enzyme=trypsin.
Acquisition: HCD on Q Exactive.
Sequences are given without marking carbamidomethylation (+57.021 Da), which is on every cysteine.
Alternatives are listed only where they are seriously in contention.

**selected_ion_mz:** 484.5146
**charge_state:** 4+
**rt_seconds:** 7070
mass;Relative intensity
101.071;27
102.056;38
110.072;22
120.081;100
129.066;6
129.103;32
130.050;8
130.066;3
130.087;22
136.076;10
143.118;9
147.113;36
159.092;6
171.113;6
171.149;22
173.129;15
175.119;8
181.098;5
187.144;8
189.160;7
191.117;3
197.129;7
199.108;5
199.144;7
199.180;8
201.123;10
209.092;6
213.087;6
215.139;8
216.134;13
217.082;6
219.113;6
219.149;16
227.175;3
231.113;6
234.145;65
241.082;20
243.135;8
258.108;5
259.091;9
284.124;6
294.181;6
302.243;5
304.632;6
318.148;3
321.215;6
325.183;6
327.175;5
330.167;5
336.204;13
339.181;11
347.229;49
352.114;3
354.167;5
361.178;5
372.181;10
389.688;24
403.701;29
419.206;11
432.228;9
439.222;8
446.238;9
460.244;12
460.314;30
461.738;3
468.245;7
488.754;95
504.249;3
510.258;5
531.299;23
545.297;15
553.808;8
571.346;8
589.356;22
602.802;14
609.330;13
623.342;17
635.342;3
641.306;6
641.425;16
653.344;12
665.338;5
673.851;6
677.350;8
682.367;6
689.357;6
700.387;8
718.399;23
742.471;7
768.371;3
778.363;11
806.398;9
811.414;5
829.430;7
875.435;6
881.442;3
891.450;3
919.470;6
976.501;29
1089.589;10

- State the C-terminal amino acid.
  That is lysine (K).

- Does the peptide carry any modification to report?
  Nope.

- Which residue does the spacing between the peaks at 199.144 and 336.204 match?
  The observed gap, 137.060, agrees with the residue mass of histidine (H), 137.059.

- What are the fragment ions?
  * 101.071 = Imm-Q
* 102.056 = Imm-E
* 110.072 = Imm-H
* 120.081 = Imm-F
* 129.103 = y1-H2O
* 130.087 = y1-NH3
* 143.118 = int. LG-CO
* 147.113 = y1
* 171.113 = int. LG
* 171.149 = a2
* 173.129 = int. LS-CO
* 199.144 = b2
* 199.180 = int. IL-CO
* 201.123 = int. LS
* 215.139 = int. EL-CO
* 216.134 = y2-H2O
* 227.175 = int. IL
* 234.145 = y2
* 241.082 = int. EE-H2O
* 243.135 = int. EL
* 258.108 = int. QE
* 259.091 = int. EE
* 336.204 = b3
* 339.181 = b6++
* 347.229 = y3
* 403.701 = b7++
* 460.244 = b8++
* 460.314 = y4
* 488.754 = b9++
* 545.297 = b10++
* 571.346 = y5-H2O
* 589.356 = y5
* 609.330 = b11++
* 665.338 = b12-NH3++
* 673.851 = b12++
* 677.350 = b6
* 700.387 = y6-H2O
* 718.399 = y6
* 806.398 = b7
* 829.430 = y7-NH3
* 976.501 = b9
* 1089.589 = b10

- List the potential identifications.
  VVHGFHELGIQEEILSK (prob. 0.99)

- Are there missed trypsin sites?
  None.

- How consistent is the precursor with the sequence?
  By calculation the m/z is 484.5138, which means an error of +1.6 ppm.